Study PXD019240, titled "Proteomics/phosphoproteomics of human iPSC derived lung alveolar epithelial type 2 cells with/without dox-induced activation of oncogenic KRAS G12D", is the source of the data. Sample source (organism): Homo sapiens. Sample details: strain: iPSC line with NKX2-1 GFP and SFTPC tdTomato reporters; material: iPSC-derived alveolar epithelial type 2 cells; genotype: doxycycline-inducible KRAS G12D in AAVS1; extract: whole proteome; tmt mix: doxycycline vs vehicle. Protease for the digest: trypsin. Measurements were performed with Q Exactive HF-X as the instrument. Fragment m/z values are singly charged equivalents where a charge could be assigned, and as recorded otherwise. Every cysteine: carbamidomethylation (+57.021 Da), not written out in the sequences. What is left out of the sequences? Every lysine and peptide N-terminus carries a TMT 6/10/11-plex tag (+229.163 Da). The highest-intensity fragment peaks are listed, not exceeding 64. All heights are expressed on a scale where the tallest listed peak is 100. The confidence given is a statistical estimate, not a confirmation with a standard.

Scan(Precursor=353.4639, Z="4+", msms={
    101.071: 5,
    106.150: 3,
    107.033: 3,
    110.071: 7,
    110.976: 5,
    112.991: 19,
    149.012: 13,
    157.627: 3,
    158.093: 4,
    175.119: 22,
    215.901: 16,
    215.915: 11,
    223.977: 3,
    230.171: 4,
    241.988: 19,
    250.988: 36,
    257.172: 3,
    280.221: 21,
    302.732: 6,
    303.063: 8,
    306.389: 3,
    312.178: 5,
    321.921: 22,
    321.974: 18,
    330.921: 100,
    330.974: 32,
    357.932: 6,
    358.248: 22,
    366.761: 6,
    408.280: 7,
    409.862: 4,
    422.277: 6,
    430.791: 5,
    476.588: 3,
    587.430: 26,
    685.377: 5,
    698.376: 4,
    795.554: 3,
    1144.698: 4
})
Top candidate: KQQQQHR (98%)
PTMs: only the fixed ones
Calculated mass: 1409.8257 Da
Intensity explained: 21%
Cleavages seen: 5 of 6
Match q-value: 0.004
Protein: E3 ubiquitin-protein ligase RNF181 (RNF181, Q9P0P0)
Position in protein: 137-143
Species: Homo sapiens
Observed mass: 1409.826 Da
Order not fixed by the main ion series: none
Explained peaks:
y1 175.12
y2 312.18
b1 587.43
b2^2 358.25
b3^2 422.28
y1-17 158.09
immonium Q 101.07
immonium H 110.07
tag ion 230.17